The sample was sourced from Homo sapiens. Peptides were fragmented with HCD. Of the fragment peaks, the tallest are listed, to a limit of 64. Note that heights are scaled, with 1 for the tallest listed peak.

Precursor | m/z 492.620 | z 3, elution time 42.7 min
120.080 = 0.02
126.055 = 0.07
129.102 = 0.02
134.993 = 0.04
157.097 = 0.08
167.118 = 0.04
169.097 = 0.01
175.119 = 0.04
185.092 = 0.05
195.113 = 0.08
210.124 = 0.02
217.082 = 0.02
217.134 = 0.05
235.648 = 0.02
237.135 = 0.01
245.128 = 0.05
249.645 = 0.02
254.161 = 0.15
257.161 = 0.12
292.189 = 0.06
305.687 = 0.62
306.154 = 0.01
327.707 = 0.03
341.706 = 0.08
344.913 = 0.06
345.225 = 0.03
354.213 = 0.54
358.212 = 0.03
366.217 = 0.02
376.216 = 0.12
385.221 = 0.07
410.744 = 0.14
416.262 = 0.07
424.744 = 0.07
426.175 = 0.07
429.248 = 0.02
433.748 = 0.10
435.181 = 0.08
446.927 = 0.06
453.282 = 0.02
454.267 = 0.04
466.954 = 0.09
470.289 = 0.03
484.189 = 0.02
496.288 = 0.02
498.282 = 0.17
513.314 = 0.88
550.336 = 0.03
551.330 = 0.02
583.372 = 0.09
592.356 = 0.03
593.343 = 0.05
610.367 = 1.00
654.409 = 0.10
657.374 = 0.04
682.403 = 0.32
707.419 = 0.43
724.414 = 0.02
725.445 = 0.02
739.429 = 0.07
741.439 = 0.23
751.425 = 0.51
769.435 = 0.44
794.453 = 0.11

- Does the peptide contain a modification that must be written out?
  Modifications to report: none.

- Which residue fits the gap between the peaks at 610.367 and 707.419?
  Observed difference: 97.052. Matching residue: proline (P). Residue mass: 97.053.

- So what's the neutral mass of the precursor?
  M = (m/z − 1.00728) × 3 = 1474.838 Da.

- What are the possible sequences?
  PRPFLASPPPALGR
Posterior probability: 99%

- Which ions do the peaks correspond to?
  120.080  imm(F)
157.097  SP-CO internal
167.118  PP-CO internal
169.097  PA internal
175.119  y1
185.092  SP internal
195.113  PP internal
217.134  PF-CO internal
237.135  b2-NH3
245.128  PF internal
249.645  b4 2+
254.161  b2
257.161  y5 2+
305.687  y6 2+
341.706  b6 2+
345.225  y3
354.213  y7 2+
358.212  PFL internal
376.216  b7-H2O 2+
385.221  b7 2+
416.262  y4
424.744  b8-H2O 2+
429.248  PFLA internal
433.748  b8 2+
470.289  a4
496.288  y5-NH3
498.282  b4
513.314  y5
593.343  y6-NH3
610.367  y6
654.409  a6
682.403  b6
707.419  y7
741.439  a7
751.425  b7-H2O
769.435  b7
794.453  y8

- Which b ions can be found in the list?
  b2, b4, b6, b7 and b8.

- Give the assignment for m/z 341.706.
  m/z 341.706 is due to b6 2+, that is, the first 6 residues (PRPFLA), charge 2+.

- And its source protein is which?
  Voltage-dependent calcium channel beta subunit-associated regulatory protein (CBARP, Q8N350), residues 372 to 385.

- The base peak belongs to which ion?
  That's y6 at m/z 610.367, in other words the last 6 residues (PPALGR), charge 1+.